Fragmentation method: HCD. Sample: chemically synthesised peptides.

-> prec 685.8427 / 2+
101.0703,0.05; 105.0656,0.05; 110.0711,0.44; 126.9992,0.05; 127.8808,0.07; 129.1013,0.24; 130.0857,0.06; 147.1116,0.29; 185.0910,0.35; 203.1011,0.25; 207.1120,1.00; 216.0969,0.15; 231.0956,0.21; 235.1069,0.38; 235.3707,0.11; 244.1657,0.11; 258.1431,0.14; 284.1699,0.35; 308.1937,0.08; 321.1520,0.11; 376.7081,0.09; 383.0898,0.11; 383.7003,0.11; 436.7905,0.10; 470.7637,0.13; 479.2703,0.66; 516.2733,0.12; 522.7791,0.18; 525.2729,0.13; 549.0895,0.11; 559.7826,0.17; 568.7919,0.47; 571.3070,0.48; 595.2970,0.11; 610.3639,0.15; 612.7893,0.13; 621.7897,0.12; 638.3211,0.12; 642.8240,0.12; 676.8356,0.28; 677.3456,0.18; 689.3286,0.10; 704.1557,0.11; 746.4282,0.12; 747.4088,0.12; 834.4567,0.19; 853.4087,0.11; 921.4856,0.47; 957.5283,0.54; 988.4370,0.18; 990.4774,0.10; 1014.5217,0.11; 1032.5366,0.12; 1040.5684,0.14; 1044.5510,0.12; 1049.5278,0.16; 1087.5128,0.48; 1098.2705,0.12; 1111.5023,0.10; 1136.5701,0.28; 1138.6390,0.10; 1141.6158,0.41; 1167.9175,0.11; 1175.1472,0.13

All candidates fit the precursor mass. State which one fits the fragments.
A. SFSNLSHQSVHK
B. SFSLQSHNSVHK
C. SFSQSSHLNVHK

Best fit: C
How many b and y ions match? 10 for A, 10 for B and 12 for C.

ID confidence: very high, 99%
What each peak is: Q immonium at 101.07, H immonium at 110.07, y(1)-H2O at 129.10, y(1)-NH3 at 130.09, y(1) at 147.11, a(2) at 207.11, int(SQ) at 216.10, b(2) at 235.11, y(2) at 284.17, y(4)-H2O at 479.27, y(9)-H2O++ at 516.27, y(9)++ at 525.27, y(10)-H2O++ at 559.78, y(10)++ at 568.79, y(5) at 610.36, b(11)++ at 612.79, p-H2O++ at 676.84, y(7) at 834.46, y(8) at 921.49, b(9) at 988.44, b(10) at 1087.51, y(10) at 1136.57